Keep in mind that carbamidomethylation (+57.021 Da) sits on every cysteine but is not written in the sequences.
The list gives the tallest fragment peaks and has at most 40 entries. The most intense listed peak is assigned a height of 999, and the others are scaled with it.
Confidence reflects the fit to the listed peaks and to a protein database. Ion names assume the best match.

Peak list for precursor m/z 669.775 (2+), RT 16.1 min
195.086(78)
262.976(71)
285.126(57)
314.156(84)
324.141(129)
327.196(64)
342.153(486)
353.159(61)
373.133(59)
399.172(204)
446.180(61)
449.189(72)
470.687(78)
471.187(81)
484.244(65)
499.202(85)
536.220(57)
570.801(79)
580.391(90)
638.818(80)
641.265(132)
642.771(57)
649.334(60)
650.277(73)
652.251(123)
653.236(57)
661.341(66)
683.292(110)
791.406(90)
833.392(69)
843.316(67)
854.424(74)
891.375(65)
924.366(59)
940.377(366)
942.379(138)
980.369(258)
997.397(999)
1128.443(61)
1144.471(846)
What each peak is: 997.397 [y8] | 1144.471 [y9] | 342.153 [b3] | 940.377 [y7] | 980.369 [y8-NH3] | 399.172 [b4] | 641.265 [y10++] | 324.141 [b3-H2O] | 683.292 [y5] | 499.202 [y8++] | 314.156 [a3] | 471.187 [y7++ M+1] | 195.086 [b2] | 470.687 [y7++] | 449.189 [y3] | 843.316 [y6] | 536.220 [y4]
Top hit: GHFGPCFSCNR, probability 0.99
Modified residues: only the fixed ones
Elemental formula: C56H79N19O16S2
Explained intensity: 71%
Cleavages seen: 8 of 10
Protein match: Macrosialin (Cd68, P31996)
Residues: 278-288
Taxon: Mus musculus
Precursor neutral mass: 1337.535 Da

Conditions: Derived from Mus musculus. Recorded for this sample: material: spleen macrophages; health: beta-thalassemia; genotype: Hbbth3/+ (heterozygous beta1/beta2 globin deletion). The peptides come from proteins digested with trypsin. Spectra were acquired on timsTOF Pro 2.